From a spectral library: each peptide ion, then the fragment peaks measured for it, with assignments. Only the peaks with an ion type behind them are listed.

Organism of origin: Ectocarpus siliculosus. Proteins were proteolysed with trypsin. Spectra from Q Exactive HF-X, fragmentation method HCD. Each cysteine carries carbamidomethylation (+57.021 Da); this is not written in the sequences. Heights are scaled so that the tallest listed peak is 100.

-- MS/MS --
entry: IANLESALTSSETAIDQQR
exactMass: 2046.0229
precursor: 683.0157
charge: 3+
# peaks
mz=1235.593 i=12 id=y_11
mz=1134.540 i=21 id=y_10
mz=1047.506 i=21 id=y_9
mz=960.472 i=22 id=y_8
mz=831.431 i=78 id=y_7
mz=812.456 i=15 id=b_8
mz=795.426 i=10 id=b_8-NH3
mz=730.384 i=69 id=y_6
mz=699.372 i=19 id=b_7
mz=659.347 i=94 id=y_5
mz=628.332 i=10 id=b_6
mz=546.263 i=100 id=y_4
mz=541.301 i=9 id=b_5
mz=431.236 i=49 id=y_3
mz=412.257 i=9 id=b_4
mz=357.176 i=9 id=int NLE
mz=303.177 i=12 id=y_2
mz=299.171 i=36 id=b_3
mz=228.134 i=13 id=int NL
mz=217.081 i=11 id=int ES
mz=215.139 i=11 id=int LT
mz=200.139 i=13 id=int NL-CO
mz=199.071 i=9 id=int ES-H2O
mz=185.129 i=30 id=b_2
mz=175.119 i=35 id=y_1
mz=157.133 i=25 id=a_2
Estimated probability: 99%

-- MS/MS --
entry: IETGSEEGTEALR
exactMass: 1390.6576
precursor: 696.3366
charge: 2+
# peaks
mz=1278.578 i=15 id=y_12
mz=1260.574 i=8 id=y_12-H2O
mz=1149.538 i=100 id=y_11
mz=1131.526 i=8 id=y_11-H2O
mz=1048.491 i=58 id=y_10
mz=991.471 i=32 id=y_9
mz=904.436 i=30 id=y_8
mz=886.420 i=8 id=y_8-H2O
mz=775.396 i=49 id=y_7
mz=646.354 i=66 id=y_6
mz=589.329 i=9 id=y_5
mz=575.274 i=15 id=y_11²⁺
mz=566.270 i=17 id=y_11-H2O²⁺
mz=488.288 i=11 id=y_4
mz=487.233 i=7 id=y_9-H2O²⁺
mz=375.154 i=7 id=int ETGS
mz=359.241 i=16 id=y_3
mz=344.184 i=12 id=b_3
mz=288.204 i=7 id=y_2
mz=246.108 i=9 id=int TGS
mz=243.134 i=96 id=b_2
mz=231.099 i=7 id=int ET
mz=228.098 i=7 id=int TGS-H2O
mz=217.082 i=9 id=int SE
mz=215.139 i=91 id=a_2
mz=213.087 i=6 id=int ET-H2O
mz=199.071 i=9 id=int SE-H2O
mz=175.119 i=54 id=y_1
mz=159.077 i=20 id=int TG
mz=131.082 i=11 id=int TG-CO
mz=102.056 i=13 id=imm(E)
Estimated probability: 99%

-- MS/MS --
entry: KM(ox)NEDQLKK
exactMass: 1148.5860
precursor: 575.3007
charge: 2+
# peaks
mz=1021.502 i=10 id=y_8
mz=1004.472 i=2 id=y_8-NH3
mz=1003.498 i=4 id=b_8
mz=957.500 i=10 id=y_8-CH4SO
mz=939.493 i=6 id=b_8-CH4SO
mz=875.389 i=12 id=b_7
mz=874.466 i=13 id=y_7
mz=858.368 i=4 id=b_7-NH3
mz=811.394 i=8 id=b_7-CH4SO
mz=762.310 i=5 id=b_6
mz=760.424 i=1 id=y_6
mz=745.277 i=2 id=b_6-NH3
mz=634.252 i=6 id=b_5
mz=631.377 i=3 id=y_5
mz=570.254 i=3 id=b_5-CH4SO
mz=566.791 i=19 id=precursor-NH3²⁺
mz=566.302 i=6 id=precursor-H2O²⁺
mz=543.303 i=63 id=precursor-CH4SO²⁺
mz=519.223 i=2 id=b_4
mz=516.352 i=7 id=y_4
mz=511.254 i=10 id=y_8²⁺
mz=502.742 i=1 id=y_8-NH3²⁺
mz=499.322 i=3 id=y_4-NH3
mz=498.339 i=2 id=y_4-H2O
mz=487.178 i=2 id=int NEDQ
mz=479.257 i=5 id=y_8-CH4SO²⁺
mz=388.292 i=3 id=y_3
mz=276.139 i=3 id=b_2
mz=275.209 i=16 id=y_2
mz=259.110 i=2 id=b_2-NH3
mz=257.196 i=3 id=y_2-H2O
mz=212.140 i=7 id=b_2-CH4SO
mz=147.113 i=29 id=y_1
mz=130.087 i=11 id=y_1-NH3
mz=129.103 i=100 id=y_1-H2O
mz=101.108 i=5 id=a_1
mz=101.072 i=1 id=imm(Q)
mz=86.097 i=5 id=imm(L/I)
mz=84.082 i=36 id=imm(K-NH3)
mz=84.045 i=1 id=imm(E-H2O)
Estimated probability: 99%

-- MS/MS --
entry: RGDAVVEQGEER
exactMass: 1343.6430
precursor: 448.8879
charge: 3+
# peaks
mz=747.326 i=35 id=y_6
mz=729.317 i=12 id=y_6-H2O
mz=618.284 i=34 id=y_5
mz=601.263 i=13 id=y_5-NH3
mz=598.333 i=41 id=b_6
mz=570.336 i=16 id=a_6
mz=499.263 i=100 id=b_5
mz=490.219 i=44 id=y_4
mz=471.269 i=30 id=a_5
mz=400.192 i=47 id=b_4
mz=329.157 i=16 id=b_3
mz=304.161 i=25 id=y_2
mz=175.119 i=77 id=y_1
mz=157.109 i=12 id=y_1-H2O
mz=112.087 i=14 id=imm(R-NH3)
mz=102.055 i=40 id=imm(E)
mz=101.072 i=15 id=imm(Q)
Estimated probability: 99%

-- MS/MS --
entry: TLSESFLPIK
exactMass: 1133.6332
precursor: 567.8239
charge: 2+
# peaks
mz=920.510 i=33 id=y_8
mz=833.475 i=4 id=y_7
mz=704.435 i=9 id=y_6
mz=687.411 i=6 id=y_6-NH3
mz=470.333 i=3 id=y_4
mz=357.250 i=36 id=y_3
mz=217.081 i=4 id=int SE
mz=215.139 i=21 id=b_2
mz=211.145 i=4 id=int LP
mz=201.124 i=2 id=int LS
mz=189.088 i=4 id=int SE-CO
mz=187.144 i=100 id=a_2
mz=183.150 i=4 id=int LP-CO
mz=147.113 i=9 id=y_1
mz=130.086 i=2 id=y_1-NH3
mz=129.103 i=5 id=y_1-H2O
mz=120.081 i=21 id=imm(F)
mz=86.097 i=20 id=imm(L/I)
mz=84.082 i=8 id=imm(K-NH3)
Estimated probability: 99%

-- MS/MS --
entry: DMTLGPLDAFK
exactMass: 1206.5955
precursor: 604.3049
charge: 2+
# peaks
mz=961.536 i=32 id=y_9
mz=860.486 i=30 id=y_8
mz=747.403 i=100 id=y_7
mz=690.385 i=29 id=y_6
mz=480.245 i=13 id=y_4
mz=472.267 i=7 id=y_9-H2O²⁺
mz=443.195 i=7 id=b_4-H2O
mz=397.207 i=6 id=int PLDA
mz=365.219 i=16 id=y_3
mz=348.122 i=42 id=b_3
mz=330.112 i=56 id=b_3-H2O
mz=326.172 i=12 id=int PLD
mz=320.128 i=6 id=a_3
mz=294.181 i=10 id=y_2
mz=247.075 i=60 id=b_2
mz=219.080 i=93 id=a_2
mz=215.139 i=16 id=int TL
mz=197.127 i=8 id=int TL-H2O
mz=187.144 i=39 id=int TL-CO
mz=171.113 i=7 id=int LG
mz=155.082 i=7 id=int GP
mz=147.113 i=23 id=y_1
mz=130.086 i=10 id=y_1-NH3
mz=129.102 i=22 id=y_1-H2O
mz=120.081 i=46 id=imm(F)
mz=104.053 i=7 id=imm(M)
mz=86.097 i=66 id=imm(L/I)
mz=84.081 i=13 id=imm(K-NH3)
Estimated probability: 99%